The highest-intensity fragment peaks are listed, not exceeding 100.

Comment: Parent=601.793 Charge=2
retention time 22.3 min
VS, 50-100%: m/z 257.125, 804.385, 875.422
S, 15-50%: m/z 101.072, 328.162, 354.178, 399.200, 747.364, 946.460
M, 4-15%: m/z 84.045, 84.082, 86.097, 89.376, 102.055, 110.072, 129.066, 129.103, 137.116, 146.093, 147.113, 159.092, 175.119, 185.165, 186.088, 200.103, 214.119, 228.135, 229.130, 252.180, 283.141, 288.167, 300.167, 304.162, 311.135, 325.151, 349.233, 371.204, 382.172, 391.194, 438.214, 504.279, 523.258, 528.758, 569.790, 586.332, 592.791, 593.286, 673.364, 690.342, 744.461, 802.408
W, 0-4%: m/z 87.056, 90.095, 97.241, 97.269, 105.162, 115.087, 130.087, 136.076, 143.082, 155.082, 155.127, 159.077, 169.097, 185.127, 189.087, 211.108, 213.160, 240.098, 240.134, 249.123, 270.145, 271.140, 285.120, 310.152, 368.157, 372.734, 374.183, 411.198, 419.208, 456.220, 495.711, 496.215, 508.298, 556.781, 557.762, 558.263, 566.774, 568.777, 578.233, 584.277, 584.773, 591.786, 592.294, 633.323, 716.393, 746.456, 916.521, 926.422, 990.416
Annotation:
mz,ion
804.385,y8
875.422,y9
257.125,b3
946.460,y10
101.072,a2
328.162,b4
747.364,y7
399.200,b5
129.066,b2
382.172,b5-NH3
528.758,y11-H2O++
175.119,y1
86.097,immonium L/I
186.088,GQ internal
84.045,immonium E-H2O
690.342,y6
391.194,y3
300.167,a4
304.162,y2
311.135,b4-NH3
592.791,p-H2O++
504.279,y4
200.103,QA internal
229.130,a3
102.055,immonium E
371.204,a5
438.214,y9++
271.140,QAA internal
143.082,AA internal
240.098,b3-NH3
558.263,y12-NH3++ isotope
557.762,y12-NH3++
310.152,b4-H2O
633.323,y5
374.183,y7++
115.087,AA-CO internal
456.220,b6
496.215,b7-NH3
Peptide call: AGQAAGGGELSQ[Deamidated]R 0.99
Mods: deamidation on Q12 | Calculated mass: 1201.5687 Da | Explained intensity: 68% | Bond coverage: 11 of 12 | From protein: Dymeclin (CG8230, Q7KNA0) | Organism: Drosophila melanogaster | Neutral mass: 1201.571 Da

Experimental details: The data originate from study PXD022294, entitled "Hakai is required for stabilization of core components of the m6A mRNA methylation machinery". Source species: Drosophila melanogaster. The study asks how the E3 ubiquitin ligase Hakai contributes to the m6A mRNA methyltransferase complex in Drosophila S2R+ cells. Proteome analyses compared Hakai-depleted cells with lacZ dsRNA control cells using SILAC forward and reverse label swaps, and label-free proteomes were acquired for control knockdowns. Recorded for this sample: strain: S2R+; material: cells; silac mix: Hakai knockdown (heavy) vs lacZ control knockdown (light), forward. The enzyme used for digestion was trypsin. Run on Q Exactive Plus, fragmented with HCD.